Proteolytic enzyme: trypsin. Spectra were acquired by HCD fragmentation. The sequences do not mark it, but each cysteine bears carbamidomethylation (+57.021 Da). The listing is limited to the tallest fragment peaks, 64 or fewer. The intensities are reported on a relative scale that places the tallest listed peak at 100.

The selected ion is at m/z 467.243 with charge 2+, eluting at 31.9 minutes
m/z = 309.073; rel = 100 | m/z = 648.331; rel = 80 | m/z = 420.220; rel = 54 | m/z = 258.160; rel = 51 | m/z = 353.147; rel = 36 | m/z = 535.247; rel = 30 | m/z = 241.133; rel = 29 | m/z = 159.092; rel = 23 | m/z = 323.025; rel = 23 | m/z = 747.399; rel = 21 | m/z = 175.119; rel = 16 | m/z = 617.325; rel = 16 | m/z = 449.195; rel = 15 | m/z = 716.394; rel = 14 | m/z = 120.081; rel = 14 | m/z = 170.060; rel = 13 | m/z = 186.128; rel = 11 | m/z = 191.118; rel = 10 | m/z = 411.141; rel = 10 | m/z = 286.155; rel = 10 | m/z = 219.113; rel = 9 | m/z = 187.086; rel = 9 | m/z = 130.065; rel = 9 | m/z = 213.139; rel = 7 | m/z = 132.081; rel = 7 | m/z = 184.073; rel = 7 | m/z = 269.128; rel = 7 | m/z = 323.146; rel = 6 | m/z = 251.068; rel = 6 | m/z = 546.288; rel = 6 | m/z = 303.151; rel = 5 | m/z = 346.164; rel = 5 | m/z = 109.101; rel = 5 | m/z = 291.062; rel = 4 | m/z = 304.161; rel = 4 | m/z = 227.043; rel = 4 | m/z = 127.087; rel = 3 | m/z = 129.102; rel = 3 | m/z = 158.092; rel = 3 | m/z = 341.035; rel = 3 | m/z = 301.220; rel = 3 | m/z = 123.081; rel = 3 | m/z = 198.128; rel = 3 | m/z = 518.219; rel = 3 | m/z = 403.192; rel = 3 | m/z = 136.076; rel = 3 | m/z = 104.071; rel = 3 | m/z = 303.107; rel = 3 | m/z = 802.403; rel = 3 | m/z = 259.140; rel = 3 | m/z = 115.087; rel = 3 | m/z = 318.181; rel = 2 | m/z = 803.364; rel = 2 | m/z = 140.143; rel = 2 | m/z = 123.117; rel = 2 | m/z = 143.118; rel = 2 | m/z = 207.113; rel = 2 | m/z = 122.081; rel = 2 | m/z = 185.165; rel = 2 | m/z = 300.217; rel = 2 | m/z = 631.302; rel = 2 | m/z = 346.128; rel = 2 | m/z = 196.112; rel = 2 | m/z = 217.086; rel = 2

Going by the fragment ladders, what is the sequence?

The precursor sits at m/z 467.243 with charge 2+, so the neutral mass is 932.471 Da.

The y-ion series, read from the C-terminus, with a start of 19.018 (water plus a proton):
y1 175.119: +156.101 = R
y(n) 420.220: +245.101 = a gap (could be M + N, in either order)
y(n) 535.247: +115.027 = D
y(n) 648.331: +113.084 = L/I
y(n) 747.399: +99.068 = V
From the final y ion to the full peptide (MH+): 186.08 = W

Reading, N- to C-terminus: WVLD(245.101 Da)R (unresolved stretches are given as masses). Each L may be isoleucine.

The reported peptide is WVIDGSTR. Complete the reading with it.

245.101 Da is GST, whose residues add up to 245.101.
Peptide mass: 932.472 Da (calculated).

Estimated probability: 99%
Fragment matches:
ion	m/z
y1-NH3	158.092
W immonium	159.092
y1	175.119
a2	258.160
y2-NH3	259.140
b2	286.155
y4-NH3	403.192
y4	420.220
y5-NH3	518.219
y5	535.247
y6-NH3	631.302
y6	648.331
y7	747.399